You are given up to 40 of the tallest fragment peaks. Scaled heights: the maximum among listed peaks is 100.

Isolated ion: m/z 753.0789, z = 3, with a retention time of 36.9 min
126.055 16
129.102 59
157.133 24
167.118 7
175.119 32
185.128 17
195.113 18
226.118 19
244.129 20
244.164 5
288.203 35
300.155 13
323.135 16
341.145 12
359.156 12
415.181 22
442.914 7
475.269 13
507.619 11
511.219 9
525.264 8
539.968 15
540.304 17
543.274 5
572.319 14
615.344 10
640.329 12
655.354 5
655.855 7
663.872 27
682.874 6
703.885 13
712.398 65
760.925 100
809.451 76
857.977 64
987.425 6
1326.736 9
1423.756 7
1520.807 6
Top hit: LAASSLPPPYNSRM[Oxidation]LRAGAIR 90%
Chemical formula: C98H165N31O28S
Share of listed intensity explained: 15%
Precursor neutral mass: 2256.215 Da
Order taken from the database: L1-A2, A3-P8, Y10-A19
Labelled peaks: 157.133 is a_2, 167.118 is b_2-H2O, 175.119 is y_1, 185.128 is b_2, 288.203 is y_2, 1423.756 is y_12, 1520.807 is y_13
Looks chimeric with: ALDDKPPPPPPPVGNRPSIHR (3+), giving 300.155 is b_3, 415.181 is b_4, 543.274 is b_5, 640.329 is b_6, 1326.736 is y_12

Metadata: This sample is of Homo sapiens origin. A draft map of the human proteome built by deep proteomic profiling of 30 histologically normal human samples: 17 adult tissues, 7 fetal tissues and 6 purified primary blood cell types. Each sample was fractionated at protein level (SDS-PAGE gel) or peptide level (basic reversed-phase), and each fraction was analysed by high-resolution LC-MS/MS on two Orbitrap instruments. Sample details: clinical group: histologically normal; time: adult; material: B cells; extract: basic reversed-phase peptide fractionation; method: basic reversed-phase fractionation, LTQ Orbitrap Elite; fraction: 01. Precursor fragmentation: HCD.